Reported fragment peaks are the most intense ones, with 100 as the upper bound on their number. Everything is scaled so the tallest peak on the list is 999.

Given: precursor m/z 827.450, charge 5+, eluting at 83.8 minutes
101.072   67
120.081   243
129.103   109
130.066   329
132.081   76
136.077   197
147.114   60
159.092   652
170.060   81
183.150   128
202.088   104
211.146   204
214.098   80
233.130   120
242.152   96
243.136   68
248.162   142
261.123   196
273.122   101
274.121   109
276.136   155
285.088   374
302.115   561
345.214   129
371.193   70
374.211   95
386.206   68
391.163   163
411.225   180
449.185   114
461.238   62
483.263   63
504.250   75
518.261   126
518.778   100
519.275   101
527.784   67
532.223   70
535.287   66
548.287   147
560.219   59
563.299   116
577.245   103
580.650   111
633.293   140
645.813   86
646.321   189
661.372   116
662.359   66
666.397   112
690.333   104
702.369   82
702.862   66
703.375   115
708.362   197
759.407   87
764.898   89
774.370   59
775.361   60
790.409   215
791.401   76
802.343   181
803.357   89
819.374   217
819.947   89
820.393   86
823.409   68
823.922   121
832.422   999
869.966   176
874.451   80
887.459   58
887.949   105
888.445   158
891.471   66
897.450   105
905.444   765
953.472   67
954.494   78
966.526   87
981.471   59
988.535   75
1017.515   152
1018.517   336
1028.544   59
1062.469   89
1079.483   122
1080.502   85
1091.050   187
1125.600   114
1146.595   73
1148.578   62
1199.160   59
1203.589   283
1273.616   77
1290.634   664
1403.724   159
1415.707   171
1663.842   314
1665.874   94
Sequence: ERLPGISETAAIFAGVDVTKEPIPIIPTVHYN[Deamidated]MGGIPTK
Confidence: 0.85
Alternatives: none in contention
Calculated monoisotopic mass: 4132.1919 Da | From protein: Succinate dehydrogenase [ubiquinone] flavoprotein subunit, mitochondrial (SDH1, Q00711) | Protein's organism: Saccharomyces cerevisiae | Neutral mass: 4132.214 Da
Marked peaks:
120.081 imm(F)
129.103 y1-18
136.077 imm(Y)
147.114 y1
248.162 y2
345.214 y3
483.263 b9-18^2
518.778 b10-18^2
519.275 b10-17^2
527.784 b10^2
563.299 b11^2
666.397 b6
703.375 y7
708.362 y13^2
764.898 y14^2
869.966 y16^2
966.526 y18-17^2
981.471 y9
1028.544 b20^2
1125.600 b11
1415.707 y13

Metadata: Biological source: Saccharomyces cerevisiae. Recorded for this sample: material: mitochondria; genotype: wild type; method: Orbitrap Exploris 480, DDA positive mode. Enzyme: trypsin. Frag. method: HCD.